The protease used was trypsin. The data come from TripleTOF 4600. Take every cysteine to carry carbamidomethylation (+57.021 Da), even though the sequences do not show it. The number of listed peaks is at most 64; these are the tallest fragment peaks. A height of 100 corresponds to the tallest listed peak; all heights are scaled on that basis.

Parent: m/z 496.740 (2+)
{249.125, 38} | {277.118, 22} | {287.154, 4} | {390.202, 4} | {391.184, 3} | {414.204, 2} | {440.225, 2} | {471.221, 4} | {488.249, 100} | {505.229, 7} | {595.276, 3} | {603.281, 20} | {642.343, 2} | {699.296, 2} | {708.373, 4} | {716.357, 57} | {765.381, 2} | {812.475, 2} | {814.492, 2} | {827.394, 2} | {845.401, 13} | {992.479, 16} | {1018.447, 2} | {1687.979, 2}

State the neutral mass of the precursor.
Result 991.465 Da; calc: (m/z − 1.00728) × 2.

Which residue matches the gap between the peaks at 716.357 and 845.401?
The gap amounts to 129.044; the matching residue is glutamate (E) at residue mass 129.043.

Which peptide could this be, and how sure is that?
#1 FELDPSER - confident

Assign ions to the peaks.
249.125 = a2, 277.118 = b2, 390.202 = b3, 471.221 = y4-NH3, 488.249 = y4, 505.229 = b4, 716.357 = y6, 827.394 = y7-H2O, 845.401 = y7

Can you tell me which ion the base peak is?
At m/z 488.249 the ion is y4, which denotes the last 4 residues (PSER), charge 1+.

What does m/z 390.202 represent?
m/z 390.202 is labelled b3, which refers to the first 3 residues (FEL), charge 1+.

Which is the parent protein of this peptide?
Dolichyl-diphosphooligosaccharide--protein glycosyltransferase subunit 2 (rpn2.S, A0A8J0TXB6), residues 467 to 474 (other genes whose proteins hold it: 2).

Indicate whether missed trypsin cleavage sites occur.
None present.